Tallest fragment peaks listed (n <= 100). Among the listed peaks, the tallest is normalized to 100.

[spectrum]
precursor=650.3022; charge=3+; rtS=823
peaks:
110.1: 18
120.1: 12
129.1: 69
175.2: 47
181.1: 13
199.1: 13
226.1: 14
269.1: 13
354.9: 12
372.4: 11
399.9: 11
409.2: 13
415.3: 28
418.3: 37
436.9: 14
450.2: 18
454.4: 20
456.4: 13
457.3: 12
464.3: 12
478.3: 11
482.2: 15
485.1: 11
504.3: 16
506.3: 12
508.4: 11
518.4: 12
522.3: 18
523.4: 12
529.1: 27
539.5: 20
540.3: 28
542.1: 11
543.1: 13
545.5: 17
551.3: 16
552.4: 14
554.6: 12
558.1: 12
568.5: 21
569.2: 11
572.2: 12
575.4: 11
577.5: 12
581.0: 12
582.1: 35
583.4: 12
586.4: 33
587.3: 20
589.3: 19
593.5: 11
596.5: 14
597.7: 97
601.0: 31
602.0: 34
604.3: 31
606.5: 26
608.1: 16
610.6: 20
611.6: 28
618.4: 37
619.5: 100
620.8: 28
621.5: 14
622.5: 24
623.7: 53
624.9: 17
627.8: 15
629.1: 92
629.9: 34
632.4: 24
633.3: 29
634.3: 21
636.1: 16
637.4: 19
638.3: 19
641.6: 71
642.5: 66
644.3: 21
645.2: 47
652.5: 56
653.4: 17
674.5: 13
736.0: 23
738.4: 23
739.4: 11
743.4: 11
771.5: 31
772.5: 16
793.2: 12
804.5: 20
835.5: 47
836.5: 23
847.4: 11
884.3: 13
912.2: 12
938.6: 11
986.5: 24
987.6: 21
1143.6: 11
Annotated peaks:
175.2  y1
409.2  y3
637.4  y5
738.4  y6
835.5  y7
418.3  y7^2
604.3  y10^2
415.3  b4
641.6  b6
986.5  b9
558.1  b10^2
606.5  b11^2
739.4  y6 iso1
836.5  y7 iso1
Best candidate: KGNDPETEDKPTVEM(ox)SR
Estimated probability: 99%
Elemental formula: C78H129N23O33S
Calculated mass: 1947.8844 Da
Error: +0.2 ppm
Intensity explained: 18%
Bonds covered: 9 of 16
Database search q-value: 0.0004
Species: Toxoplasma gondii
Order not fixed by the main ion series: K1-D4, P5-E6, E8-D9, V13-E14, M15-S16

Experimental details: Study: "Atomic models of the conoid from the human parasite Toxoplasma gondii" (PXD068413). Sample organism: Toxoplasma gondii. enzyme=trypsin. Instrument used: Orbitrap Eclipse. Fragment masses are of low resolution, good to about 0.5 m/z.